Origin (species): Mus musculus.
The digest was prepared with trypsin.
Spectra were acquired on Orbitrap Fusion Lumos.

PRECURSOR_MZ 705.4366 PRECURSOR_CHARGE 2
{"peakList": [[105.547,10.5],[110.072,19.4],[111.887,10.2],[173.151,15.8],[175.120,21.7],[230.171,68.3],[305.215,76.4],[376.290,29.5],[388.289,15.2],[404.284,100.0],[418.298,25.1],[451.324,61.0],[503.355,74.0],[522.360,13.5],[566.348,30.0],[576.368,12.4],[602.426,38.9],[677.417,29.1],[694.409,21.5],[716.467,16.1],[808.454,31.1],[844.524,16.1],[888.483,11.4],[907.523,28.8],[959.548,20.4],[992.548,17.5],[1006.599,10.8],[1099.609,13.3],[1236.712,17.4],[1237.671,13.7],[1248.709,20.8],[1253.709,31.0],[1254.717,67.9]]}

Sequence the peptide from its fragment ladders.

The precursor appears at m/z 705.4366 with charge 2+; its neutral mass is 1408.859 Da.

We read the y series from the C-terminus, starting from water plus a proton (19.018):
y1 451.324: +432.306 = K(+304.21)
y2 566.348: +115.024 = D
y3 694.409: +128.061 = Q
y4 808.454: +114.045 = N
y5 907.523: +99.069 = V
y6 1006.599: +99.076 = V
Interval from the last y ion to the full peptide (MH+): 403.27 = V with the terminal +304.21

b ions: N-terminus first, starting mass one proton (1.007):
b1 404.284: +403.277 = V with the terminal +304.21
b2 503.355: +99.071 = V
b3 602.426: +99.071 = V
b4 716.467: +114.041 = N
b5 844.524: +128.057 = Q
b6 959.548: +115.024 = D
Interval from the last b ion to the full peptide (MH+ less H2O): 432.31 = K(+304.21)

Match = [TMTpro]-VVVNQDK[TMTpro], mass (calc.) = 1408.854 Da.

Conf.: 99%
Peaks accounted for: cleaved tag at 305.215; a1+ at 376.290; b1+ at 404.284; y1+ at 451.324; b2+ at 503.355; y2+ at 566.348; b3+ at 602.426; y3+ at 694.409; b4+ at 716.467; y4+ at 808.454; b5+ at 844.524; y5+ at 907.523; b6+ at 959.548; y6+ at 1006.599